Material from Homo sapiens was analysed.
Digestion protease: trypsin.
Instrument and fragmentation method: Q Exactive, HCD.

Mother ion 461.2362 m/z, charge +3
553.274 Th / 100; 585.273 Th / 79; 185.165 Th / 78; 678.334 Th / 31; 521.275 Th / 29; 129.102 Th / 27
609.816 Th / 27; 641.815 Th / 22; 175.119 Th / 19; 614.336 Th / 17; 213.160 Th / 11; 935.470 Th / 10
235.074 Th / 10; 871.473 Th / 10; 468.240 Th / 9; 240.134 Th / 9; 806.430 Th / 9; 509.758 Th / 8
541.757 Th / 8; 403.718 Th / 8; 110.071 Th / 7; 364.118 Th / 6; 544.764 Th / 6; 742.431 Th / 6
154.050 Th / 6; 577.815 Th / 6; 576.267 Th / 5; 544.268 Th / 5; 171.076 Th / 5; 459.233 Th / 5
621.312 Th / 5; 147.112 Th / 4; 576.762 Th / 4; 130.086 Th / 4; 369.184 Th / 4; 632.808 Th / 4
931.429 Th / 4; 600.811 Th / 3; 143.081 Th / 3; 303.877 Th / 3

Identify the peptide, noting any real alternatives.
VISM(+15.99)EKGGNM(+15.99)KR
Est. probability: 0.99

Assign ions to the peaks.
y1 175.12, a2 185.17, b2 213.16, internal-SM(+15.99) 235.07, internal-SM(+15.99)E 364.12, y7(2+) 403.72, y8-H2O(2+) 459.23, y8(2+) 468.24, y9-CH4SO(2+) 509.76, y9(2+) 541.76, y10-CH4SO(2+) 553.27, b5 576.27, y10-NH3(2+) 576.76, y10(2+) 585.27, y11-CH4SO(2+) 609.82, y6-CH4SO 614.34, y5 621.31, y11-H2O(2+) 632.81, y11(2+) 641.82, y6 678.33, y7-CH4SO 742.43, y7 806.43, y8-CH4SO 871.47, y8 935.47